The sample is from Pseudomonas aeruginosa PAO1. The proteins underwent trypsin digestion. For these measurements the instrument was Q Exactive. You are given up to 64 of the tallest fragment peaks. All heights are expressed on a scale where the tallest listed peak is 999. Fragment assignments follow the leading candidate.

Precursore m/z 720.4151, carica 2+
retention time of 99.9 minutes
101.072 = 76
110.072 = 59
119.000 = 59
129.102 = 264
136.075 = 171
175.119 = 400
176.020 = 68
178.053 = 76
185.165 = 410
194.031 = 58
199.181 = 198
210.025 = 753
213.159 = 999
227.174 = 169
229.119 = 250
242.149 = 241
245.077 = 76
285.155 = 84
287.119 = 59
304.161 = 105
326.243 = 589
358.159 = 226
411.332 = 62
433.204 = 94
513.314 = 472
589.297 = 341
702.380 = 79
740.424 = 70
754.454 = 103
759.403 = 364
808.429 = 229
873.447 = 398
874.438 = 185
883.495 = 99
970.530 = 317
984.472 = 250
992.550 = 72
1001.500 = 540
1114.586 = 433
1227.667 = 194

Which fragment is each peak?
Q immonium at 101.072 | y1 at 175.119 | a2 at 185.165 | int. LL-CO at 199.181 | b2 at 213.159 | int. LL at 227.174 | int. VE at 229.119 | int. LQ at 242.149 | int. NGL at 285.155 | y2 at 304.161 | b3 at 326.243 | int. VEE at 358.159 | y3 at 433.204 | y5 at 589.297 | y6 at 702.380 | y7 at 759.403 | y8 at 873.447 | y9-NH3 at 984.472 | y9 at 1001.500 | y10 at 1114.586 | y11 at 1227.667

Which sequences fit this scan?
1. VLLLQNGLGVEER - almost certain, 99%

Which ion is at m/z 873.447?
For m/z 873.447, the assignment is y8: the last 8 residues (NGLGVEER), charge 1+.